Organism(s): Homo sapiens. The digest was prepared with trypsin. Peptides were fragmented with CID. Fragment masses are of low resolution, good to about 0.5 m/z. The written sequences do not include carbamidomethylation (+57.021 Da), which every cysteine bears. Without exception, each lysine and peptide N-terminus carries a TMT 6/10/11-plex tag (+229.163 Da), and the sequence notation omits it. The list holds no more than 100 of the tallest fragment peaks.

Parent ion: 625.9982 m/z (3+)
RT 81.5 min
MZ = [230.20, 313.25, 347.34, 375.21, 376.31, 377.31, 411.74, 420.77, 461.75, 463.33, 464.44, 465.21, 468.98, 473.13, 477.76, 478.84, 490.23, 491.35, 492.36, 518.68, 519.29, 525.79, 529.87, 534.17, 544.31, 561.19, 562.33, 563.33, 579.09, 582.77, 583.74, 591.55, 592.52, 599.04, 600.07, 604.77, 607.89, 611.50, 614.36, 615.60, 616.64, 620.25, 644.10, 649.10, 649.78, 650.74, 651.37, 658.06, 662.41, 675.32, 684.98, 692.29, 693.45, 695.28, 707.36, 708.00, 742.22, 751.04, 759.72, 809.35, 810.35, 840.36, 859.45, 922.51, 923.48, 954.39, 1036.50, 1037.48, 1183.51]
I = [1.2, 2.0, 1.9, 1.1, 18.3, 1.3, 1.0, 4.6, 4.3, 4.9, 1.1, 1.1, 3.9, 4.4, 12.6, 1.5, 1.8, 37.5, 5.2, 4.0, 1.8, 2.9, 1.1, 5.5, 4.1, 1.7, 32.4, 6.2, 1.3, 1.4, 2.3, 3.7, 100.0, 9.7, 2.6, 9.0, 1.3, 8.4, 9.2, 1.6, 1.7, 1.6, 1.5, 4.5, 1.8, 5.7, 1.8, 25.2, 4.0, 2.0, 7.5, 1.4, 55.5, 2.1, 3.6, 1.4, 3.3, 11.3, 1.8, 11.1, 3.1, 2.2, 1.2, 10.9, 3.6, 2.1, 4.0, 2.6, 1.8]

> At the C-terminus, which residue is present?
Lysine (K)

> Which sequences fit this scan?
1) VFDAFLNM[Oxidation]MADK (confidence 99%)

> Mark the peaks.
y1+ +K = 376.31, y2+ +D = 491.35, y3+ +A = 562.33, y5+ +M[Oxidation]M = 840.36, y5++ = 420.77, y6+ +N = 954.39, y6++ = 477.76, b4+ = 662.41, b5+ +F = 809.35, b6+ +L = 922.51, b6++ = 461.75, b7+ +N = 1036.50, b8++ +M[Oxidation] = 592.52, b9++ +M = 658.06, b11++ +AD = 751.04, y3-H2O+ = 544.31, y4-H2O+ = 675.32, y8-H2O++ = 599.04, y4+ or b10++ = 693.45, y1+ M+1 = 377.31, y2+ M+1 = 492.36, b5+ M+1 = 810.35, b6+ M+1 = 923.48, b7+ M+1 = 1037.48

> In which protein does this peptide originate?
Phosphatidylinositol 4-kinase alpha (PI4KA, P42356), residues 943 to 954.

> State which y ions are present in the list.
y1, y2, y3, y5 and y6.

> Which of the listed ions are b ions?
b4, b5, b6, b7, b8, b9 and b11.

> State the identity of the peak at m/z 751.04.
That peak, m/z 751.04, is b11++: the first 11 residues (VFDAFLNMMAD), charge 2+.